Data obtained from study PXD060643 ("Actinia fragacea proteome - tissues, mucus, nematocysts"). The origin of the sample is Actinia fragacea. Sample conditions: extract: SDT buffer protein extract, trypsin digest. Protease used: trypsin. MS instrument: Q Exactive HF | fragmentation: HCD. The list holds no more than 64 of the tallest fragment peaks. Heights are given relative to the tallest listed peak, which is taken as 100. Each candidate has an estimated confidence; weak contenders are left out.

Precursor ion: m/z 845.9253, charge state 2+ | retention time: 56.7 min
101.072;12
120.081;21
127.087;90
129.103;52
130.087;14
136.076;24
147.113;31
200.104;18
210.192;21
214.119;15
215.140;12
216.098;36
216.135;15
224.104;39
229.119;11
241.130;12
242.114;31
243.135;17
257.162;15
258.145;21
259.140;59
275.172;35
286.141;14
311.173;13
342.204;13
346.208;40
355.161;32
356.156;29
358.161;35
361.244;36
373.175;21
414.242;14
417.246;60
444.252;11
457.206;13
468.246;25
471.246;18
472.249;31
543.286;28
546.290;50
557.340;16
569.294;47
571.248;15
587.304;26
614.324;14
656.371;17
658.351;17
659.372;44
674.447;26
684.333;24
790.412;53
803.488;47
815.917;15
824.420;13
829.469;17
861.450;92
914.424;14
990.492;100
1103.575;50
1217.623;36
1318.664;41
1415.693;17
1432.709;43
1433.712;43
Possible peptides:
1. (carb)-SKNTNLEAMLEAAQK (confidence 65%)
2. SK(carb)NTNLEAMLEAAQK (confidence 20%)
The fragments leave the site open.
From protein: Major antigen-like (LOC116302485, A0A6P8ILG1)
Observed mass: 1689.836 Da
Marked peaks under the best match:
101.072  immonium Q
129.103  y1-H2O
130.087  y1-NH3
147.113  y1
200.104  internal AQ
215.140  internal LE-CO
216.098  internal NT
241.130  b2-H2O
242.114  b2-NH3
243.135  internal LE
257.162  y2-H2O
258.145  y2-NH3
259.140  b2
275.172  y2
346.208  y3
356.156  b3-NH3
417.246  y4
457.206  b4-NH3
543.286  y10-H2O^2
546.290  y5
571.248  b5-NH3
659.372  y6
684.333  b6-NH3
790.412  y7
861.450  y8
990.492  y9
1103.575  y10
1217.623  y11
1318.664  y12
1415.693  y13-NH3
1432.709  y13
1433.712  y13 isotope